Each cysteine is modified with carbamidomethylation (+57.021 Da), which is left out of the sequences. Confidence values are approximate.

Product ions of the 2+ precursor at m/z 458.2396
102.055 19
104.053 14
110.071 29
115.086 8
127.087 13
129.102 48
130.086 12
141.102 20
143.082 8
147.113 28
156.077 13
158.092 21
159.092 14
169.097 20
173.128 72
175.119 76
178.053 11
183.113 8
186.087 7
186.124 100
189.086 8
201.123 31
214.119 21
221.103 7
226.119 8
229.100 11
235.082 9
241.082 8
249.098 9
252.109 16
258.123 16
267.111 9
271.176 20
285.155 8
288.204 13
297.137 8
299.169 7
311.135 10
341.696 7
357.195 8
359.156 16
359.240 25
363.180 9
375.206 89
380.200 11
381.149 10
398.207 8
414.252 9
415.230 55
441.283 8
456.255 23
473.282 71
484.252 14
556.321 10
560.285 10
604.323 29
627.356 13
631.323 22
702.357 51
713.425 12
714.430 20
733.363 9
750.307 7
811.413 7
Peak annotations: a2 at 186.124 | y3 at 375.206 | y7 at 702.357 | y1-H2O at 129.102 | y1 at 147.113 | y6 at 631.323 | b2 at 214.119 | M immonium at 104.053 | y1-NH3 at 130.086 | y5 at 560.285 | y3-H2O at 357.195 | b3 at 285.155 | int VAAG at 299.169
First choice: NVAAGQPMK (0.98)
Chemical formula: C38H66N12O12S | Calculated monoisotopic mass: 914.4644 Da | Precursor mass error: +0.3 ppm | Explained intensity: 32% | From protein: Ribosome quality control complex subunit NEMF (Nemf, Q8CCP0) | Position in protein: 850-858

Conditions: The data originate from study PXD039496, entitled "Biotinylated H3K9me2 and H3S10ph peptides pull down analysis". The specimen is from Mus musculus. Conditions of this sample: strain: EGFP-SSC cell line; material: spermatogonial stem cell lysate; treatment: H3K9me2 peptide bait; time: 48 h differentiation co-culture; extract: biotin-streptavidin peptide pull-down, on-bead digest. Proteins were digested with trypsin. The measurements were made on Orbitrap Fusion Lumos. Peaks come from MaxQuant's processed lists, in which most multiply charged fragments are given as 1+.